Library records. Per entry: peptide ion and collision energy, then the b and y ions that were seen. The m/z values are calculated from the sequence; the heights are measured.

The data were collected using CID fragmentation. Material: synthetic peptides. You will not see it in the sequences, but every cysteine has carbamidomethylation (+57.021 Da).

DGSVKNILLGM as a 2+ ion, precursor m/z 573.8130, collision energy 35
207.0798	37 (y2)
260.0877	1 (b3)
320.1638	29 (y3)
359.1561	5 (b4)
414.2347	15 (b8^2)
433.2479	14 (y4)
470.7767	48 (b9^2)
487.2511	6 (b5)
499.2875	55 (b10^2)
516.2995	1 (y10^2)
546.3320	5 (y5)
601.2940	2 (b6)
660.3749	3 (y6)
714.3781	18 (b7)
788.4698	11 (y7)
827.4622	67 (b8)
887.5383	2 (y8)
940.5462	100 (b9)
997.5677	19 (b10)

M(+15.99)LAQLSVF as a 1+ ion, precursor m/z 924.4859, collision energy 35
332.1638	3 (b3)
460.2224	11 (b4)
573.3065	35 (b5)
593.3293	8 (y5)
660.3385	21 (b6)
664.3665	3 (y6)
759.4069	100 (b7)

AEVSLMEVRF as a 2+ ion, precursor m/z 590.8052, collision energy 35
166.0863	1 (y1)
201.0870	9 (b2)
300.1554	7 (b3)
322.1874	21 (y2)
387.1874	4 (b4)
397.7151	3 (y6^2)
421.2558	14 (y3)
441.2311	6 (y7^2)
490.7653	15 (y8^2)
500.2715	15 (b5)
508.2657	100 (b9^2)
550.2984	22 (y4)
555.2866	6 (y9^2)
631.3120	12 (b6)
681.3389	37 (y5)
760.3546	7 (b7)
794.4229	11 (y6)
859.4230	10 (b8)
881.4550	19 (y7)
980.5234	9 (y8)
1015.5241	21 (b9)